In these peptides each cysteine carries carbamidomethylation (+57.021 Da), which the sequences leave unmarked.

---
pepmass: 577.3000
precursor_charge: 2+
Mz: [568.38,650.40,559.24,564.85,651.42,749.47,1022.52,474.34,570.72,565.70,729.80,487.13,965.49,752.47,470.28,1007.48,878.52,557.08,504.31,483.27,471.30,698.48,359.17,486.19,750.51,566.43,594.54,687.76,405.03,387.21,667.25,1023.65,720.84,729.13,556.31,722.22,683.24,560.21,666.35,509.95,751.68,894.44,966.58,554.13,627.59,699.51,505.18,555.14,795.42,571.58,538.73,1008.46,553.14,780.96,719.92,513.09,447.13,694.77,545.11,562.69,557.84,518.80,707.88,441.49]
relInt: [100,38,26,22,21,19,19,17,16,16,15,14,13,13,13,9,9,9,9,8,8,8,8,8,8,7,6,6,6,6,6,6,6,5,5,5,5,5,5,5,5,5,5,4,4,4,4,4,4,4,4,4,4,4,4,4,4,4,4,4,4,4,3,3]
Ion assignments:
ion	m/z
y3	359.17
b4-H2O	387.21
y4-NH3	470.28
y8-H2O^2	474.34
b5-H2O	486.19
y4 or b5-NH3	487.13
b5	504.31
precursor-H2O^2	568.38
y5	650.40
y5+i	651.42
b6	667.25
y6	749.47
y6+i	750.51
b7	795.42
y7	878.52
b8	894.44
y8	965.49
y8+i	966.58
b9	1007.48
b9+i	1008.46
y9	1022.52
y9+i	1023.65
Shortlist:
  MGSEVYQVLK | 0.99
Elemental formula: C51H84N12O16S
Monoisotopic mass: 1152.5849 Da
Mass error: +0.5 ppm
Backbone bonds with an ion: 9 of 9
Neutral mass: 1152.585 Da
Stretches of unproven order: none

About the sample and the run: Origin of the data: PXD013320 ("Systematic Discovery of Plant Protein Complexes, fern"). The sample material stems from Ceratopteris richardii. The sample: run type: fraction series; material: frond extract; extract: native extract, size exclusion chromatography. The proteins had been digested by trypsin. Instrument: Orbitrap Fusion. Fragment m/z values are accurate only to about 0.5.